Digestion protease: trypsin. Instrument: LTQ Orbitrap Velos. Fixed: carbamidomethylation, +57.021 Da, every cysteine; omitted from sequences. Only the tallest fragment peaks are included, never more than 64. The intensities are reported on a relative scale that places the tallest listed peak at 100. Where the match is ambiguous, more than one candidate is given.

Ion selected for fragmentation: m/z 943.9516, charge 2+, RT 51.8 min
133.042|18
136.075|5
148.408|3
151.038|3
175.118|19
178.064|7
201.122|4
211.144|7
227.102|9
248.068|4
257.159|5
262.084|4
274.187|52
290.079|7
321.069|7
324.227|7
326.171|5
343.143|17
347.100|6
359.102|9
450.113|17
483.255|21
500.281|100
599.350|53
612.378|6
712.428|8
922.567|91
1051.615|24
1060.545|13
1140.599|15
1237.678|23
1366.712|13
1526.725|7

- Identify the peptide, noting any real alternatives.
  1. LSCCEGEEPLIVPEVR, very high

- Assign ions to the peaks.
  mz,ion
175.118,y1
274.187,y2
500.281,y4
599.350,y5
712.428,y6
922.567,y8
1051.615,y9
1237.678,y11
1366.712,y12
1526.725,y13
201.122,b2
257.159,y2-NH3
483.255,y4-NH3
343.143,b3-H2O
211.144,int(PL)
227.102,int(EP)
248.068,int(SC)
262.084,int(CE-CO)
290.079,int(CE)
321.069,int(CC)
324.227,int(PLI)
326.171,int(VPE)
347.100,int(CEG)
133.042,imm(C(cam))